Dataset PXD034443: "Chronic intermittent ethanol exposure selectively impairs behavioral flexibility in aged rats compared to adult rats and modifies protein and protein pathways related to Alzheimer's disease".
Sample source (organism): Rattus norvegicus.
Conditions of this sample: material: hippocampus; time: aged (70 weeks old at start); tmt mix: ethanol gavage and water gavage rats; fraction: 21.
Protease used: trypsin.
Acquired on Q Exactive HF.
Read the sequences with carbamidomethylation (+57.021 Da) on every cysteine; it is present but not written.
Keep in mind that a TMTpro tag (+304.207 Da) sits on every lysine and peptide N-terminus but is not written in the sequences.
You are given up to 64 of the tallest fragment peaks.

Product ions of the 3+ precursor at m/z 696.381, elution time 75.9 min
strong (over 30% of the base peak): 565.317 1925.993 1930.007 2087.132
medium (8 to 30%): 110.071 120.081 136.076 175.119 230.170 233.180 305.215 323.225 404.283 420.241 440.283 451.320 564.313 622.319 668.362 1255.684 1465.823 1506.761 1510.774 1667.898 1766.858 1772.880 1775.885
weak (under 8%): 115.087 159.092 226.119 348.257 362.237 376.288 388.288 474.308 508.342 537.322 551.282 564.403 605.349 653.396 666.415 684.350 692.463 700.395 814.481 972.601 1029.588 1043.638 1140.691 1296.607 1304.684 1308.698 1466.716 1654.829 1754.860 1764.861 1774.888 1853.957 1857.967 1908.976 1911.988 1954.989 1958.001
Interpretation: DMAPLPESEVALGK + a sodium ion in place of a proton (+21.982 Da) (site open)
Estimated confidence: high
Species: Rattus norvegicus
Observed mass: 2086.121 Da
Ions assigned: [(305.215, "tag ion"), (420.241, "b1"), (451.320, "y1"), (508.342, "y2"), (551.282, "b2"), (622.319, "b3"), (692.463, "y4"), (1029.588, "y7"), (1255.684, "y9"), (1296.607, "b9"), (1465.823, "y11"), (1466.716, "b11"), (1667.898, "y13"), (2087.132, "precursor")]